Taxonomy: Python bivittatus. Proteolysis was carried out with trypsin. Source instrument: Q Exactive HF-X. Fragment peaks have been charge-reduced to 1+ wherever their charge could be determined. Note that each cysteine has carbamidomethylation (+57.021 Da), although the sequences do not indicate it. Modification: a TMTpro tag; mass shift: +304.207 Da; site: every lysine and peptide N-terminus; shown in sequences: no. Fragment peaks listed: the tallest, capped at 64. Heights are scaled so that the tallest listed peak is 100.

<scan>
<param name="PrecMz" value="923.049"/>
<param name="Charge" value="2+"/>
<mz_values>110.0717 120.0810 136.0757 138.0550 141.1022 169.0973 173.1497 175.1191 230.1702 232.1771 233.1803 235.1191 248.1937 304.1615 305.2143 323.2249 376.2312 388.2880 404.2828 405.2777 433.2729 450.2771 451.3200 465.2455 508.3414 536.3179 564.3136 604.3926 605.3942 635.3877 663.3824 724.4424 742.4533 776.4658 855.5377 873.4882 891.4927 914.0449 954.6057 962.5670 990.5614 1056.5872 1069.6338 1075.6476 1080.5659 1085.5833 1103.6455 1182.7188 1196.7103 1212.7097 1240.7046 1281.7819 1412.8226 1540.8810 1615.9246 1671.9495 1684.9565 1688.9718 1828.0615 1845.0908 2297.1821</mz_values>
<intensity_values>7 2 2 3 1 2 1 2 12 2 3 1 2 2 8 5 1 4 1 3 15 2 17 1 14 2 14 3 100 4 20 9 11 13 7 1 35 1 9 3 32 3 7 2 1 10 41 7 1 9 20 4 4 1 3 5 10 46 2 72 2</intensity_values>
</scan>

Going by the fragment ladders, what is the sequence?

The precursor is at m/z 923.049, its charge is 2+, and its neutral mass is 1844.083 Da.

y series | from C-terminus | start H2O + H+ (19.018):
y1 451.3200: +432.3022 = K(+304.21)
y2 508.3414: +57.0214 = G
y3 605.3942: +97.0528 = P
y4 742.4533: +137.0591 = H
y5 855.5377: +113.0844 = L/I
y6 954.6057: +99.0680 = V
y7 1069.6338: +115.0281 = D
y8 1182.7188: +113.0850 = L/I
y9 1281.7819: +99.0631 = V
y10 1412.8226: +131.0407 = M
Delta mass, final y ion to intact peptide (MH+): 432.27 = Q with the terminal +304.21

b-ion ladder, read starting at the N-terminus, from a single proton (1.007):
b1 433.2729: +432.2656 = Q with the terminal +304.21
b2 564.3136: +131.0407 = M
b3 663.3824: +99.0688 = V
b4 776.4658: +113.0834 = L/I
b5 891.4927: +115.0269 = D
b6 990.5614: +99.0687 = V
b7 1103.6455: +113.0841 = L/I
b8 1240.7046: +137.0591 = H
Whole peptide (MH+, less water) minus the last b ion: 586.38 = a gap, left open

QMVIDVLHPGK, calculated mass 1844.084 Da, is the peptide that was matched. Note that the steps do not separate L from I.

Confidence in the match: 0.99
Ion assignments:
451.3200	y1
508.3414	y2
605.3942	y3
742.4533	y4
855.5377	y5
954.6057	y6
1069.6338	y7
1182.7188	y8
1281.7819	y9
1412.8226	y10
433.2729	b1
564.3136	b2
663.3824	b3
776.4658	b4
891.4927	b5
990.5614	b6
1103.6455	b7
1240.7046	b8
724.4424	y4-H2O
873.4882	b5-H2O
405.2777	a1
536.3179	a2
635.3877	a3
962.5670	a6
1075.6476	a7
1212.7097	a8
914.0449	precursor-H2O^2+
1845.0908	precursor
235.1191	HP internal
465.2455	DVLH internal
110.0717	Imm-H
305.2143	tag ion